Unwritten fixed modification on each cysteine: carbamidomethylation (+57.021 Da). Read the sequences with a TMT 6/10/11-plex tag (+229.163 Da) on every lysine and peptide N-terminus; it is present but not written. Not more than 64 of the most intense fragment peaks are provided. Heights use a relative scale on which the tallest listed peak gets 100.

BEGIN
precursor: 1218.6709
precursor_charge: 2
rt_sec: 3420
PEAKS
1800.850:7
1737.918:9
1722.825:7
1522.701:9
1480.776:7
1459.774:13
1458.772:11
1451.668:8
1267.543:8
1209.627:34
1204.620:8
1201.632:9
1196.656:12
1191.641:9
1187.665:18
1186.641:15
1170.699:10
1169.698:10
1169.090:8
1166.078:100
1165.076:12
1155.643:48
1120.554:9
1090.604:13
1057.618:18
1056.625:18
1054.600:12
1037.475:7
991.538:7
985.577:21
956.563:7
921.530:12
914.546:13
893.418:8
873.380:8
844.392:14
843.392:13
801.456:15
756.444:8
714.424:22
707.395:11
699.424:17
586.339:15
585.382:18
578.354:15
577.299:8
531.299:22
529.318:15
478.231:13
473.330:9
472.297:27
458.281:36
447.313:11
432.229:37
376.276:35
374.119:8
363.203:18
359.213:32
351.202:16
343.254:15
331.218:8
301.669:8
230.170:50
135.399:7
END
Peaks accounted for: 376.276 is y1+ +K | 447.313 is y2+ +A | 578.354 is y3+ +M | 707.395 is y4+ +E | 921.530 is y6+ +TI | 1480.776 is y11+ | 1737.918 is y14+ +GTV | 343.254 is b1+ +L | 458.281 is b2+ +N(deam) | 586.339 is b3+ +Q | 699.424 is b4+ +I | 756.444 is b5+ +G | 956.563 is b7+ +TV | 1057.618 is b8+ +T | 1186.641 is b9+ +E | 230.170 is whole tag
Hits: {"LN(deam)QIGTVTETLDTIEMAK": 0.99}
Mods: deamidation on N2; Elemental formula: C100[13C]8H184N22[15N]2O36S; Theoretical neutral mass: 2435.3235 Da; Share of listed intensity explained: 27%; Species: Oceanidesulfovibrio marinus; Neutral mass: 2435.327 Da; Order taken from the database: T6-V7, T10-D12, T13-I14

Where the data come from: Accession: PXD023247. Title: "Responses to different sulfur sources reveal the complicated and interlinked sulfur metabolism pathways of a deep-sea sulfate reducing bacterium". The sample was sourced from Oceanidesulfovibrio marinus. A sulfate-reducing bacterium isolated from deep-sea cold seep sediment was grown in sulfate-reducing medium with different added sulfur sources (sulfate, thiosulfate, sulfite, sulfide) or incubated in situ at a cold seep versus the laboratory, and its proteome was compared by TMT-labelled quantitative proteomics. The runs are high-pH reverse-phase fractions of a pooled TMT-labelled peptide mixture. Conditions of this sample: run type: fraction series; strain: CS1; material: cells. Protease used: trypsin. The peptide ions were fragmented by HCD; the mass spectrometer was Q Exactive Plus.